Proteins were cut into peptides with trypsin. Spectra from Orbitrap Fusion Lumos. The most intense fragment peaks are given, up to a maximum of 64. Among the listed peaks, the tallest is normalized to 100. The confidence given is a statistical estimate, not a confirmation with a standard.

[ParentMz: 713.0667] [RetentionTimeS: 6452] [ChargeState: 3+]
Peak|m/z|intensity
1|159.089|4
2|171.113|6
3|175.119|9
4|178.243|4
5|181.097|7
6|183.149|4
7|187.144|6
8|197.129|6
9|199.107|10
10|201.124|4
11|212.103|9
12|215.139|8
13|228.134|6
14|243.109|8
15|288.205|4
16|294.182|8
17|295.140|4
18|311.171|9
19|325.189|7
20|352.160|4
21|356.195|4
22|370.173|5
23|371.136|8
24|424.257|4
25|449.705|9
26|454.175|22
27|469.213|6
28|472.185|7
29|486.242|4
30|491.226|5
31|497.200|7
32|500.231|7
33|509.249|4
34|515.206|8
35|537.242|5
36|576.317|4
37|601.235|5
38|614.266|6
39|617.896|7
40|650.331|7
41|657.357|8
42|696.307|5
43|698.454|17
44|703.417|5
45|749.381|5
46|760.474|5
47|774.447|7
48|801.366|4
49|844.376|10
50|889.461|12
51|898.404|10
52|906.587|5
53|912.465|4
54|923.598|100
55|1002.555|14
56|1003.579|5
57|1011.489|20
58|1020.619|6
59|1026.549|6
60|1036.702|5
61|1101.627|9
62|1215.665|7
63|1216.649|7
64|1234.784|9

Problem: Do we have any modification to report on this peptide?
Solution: Yes, report cyclisation to pyroglutamate on the N-terminus.

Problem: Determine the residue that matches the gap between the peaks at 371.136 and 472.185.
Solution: The interval measures 101.049 and matches threonine (T), residue mass 101.048.

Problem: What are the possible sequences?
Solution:
* (-17.03)-QMQTFLGNPTIPKPSIILR [0.99]

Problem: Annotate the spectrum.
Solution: 923.598 [y8] | 454.175 [b4-H2O] | 698.454 [y6] | 1234.784 [y11] | 175.119 [y1] | 371.136 [b3] | 617.896 [y11^2] | 472.185 [b4] | 1036.702 [y9] | 370.173 [internal GNPT] | 703.417 [y13^2] | 601.235 [b5-H2O] | 906.587 [y8-NH3] | 288.205 [y2]

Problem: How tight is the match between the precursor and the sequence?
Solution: A theoretical m/z of 713.0661 puts the error at +0.8 ppm.